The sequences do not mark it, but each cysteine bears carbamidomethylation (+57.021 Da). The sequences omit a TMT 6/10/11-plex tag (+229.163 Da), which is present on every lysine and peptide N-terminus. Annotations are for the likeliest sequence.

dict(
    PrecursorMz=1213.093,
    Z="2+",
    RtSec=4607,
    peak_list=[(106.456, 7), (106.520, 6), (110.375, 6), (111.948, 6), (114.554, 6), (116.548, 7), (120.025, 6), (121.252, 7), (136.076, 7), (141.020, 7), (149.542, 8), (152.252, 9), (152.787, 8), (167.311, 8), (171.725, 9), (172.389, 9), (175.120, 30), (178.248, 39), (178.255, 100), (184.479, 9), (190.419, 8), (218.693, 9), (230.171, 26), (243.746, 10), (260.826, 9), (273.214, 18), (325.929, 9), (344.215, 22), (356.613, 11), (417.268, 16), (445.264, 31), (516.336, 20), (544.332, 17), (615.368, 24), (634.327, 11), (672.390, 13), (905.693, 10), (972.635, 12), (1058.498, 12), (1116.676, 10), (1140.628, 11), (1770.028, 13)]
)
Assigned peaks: immonium Y 136.08, y(1) 175.12, intact tag 230.17, b(1) 344.22, a(2) 417.27, b(2) 445.26, a(3) 516.34, b(3) 544.33, b(4) 615.37, b(5) 672.39, y(9) 1058.50, b(10)-CH4SO 1140.63
Putative peptide: NTVAGM(+15.99)QSGIYYGYTGQVDR
Estimated probability: 0.90
Close rivals: -
Bond coverage: 7 of 19
Protein: Type III pantothenate kinase (coaX, B8FZE5)
Protein positions: 183-202
Protein's organism: Desulfitobacterium hafniense
Order taken from the database: M6-Y11, Y12-D19

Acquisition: The sample was prepared from Desulfitobacterium hafniense DCB-2. Sample details: strain: DCB-2; material: cells; extract: OFF-Gel peptide fraction; fraction: 07. Proteins were proteolysed with trypsin. Spectra from Orbitrap Fusion Lumos, fragmentation method HCD.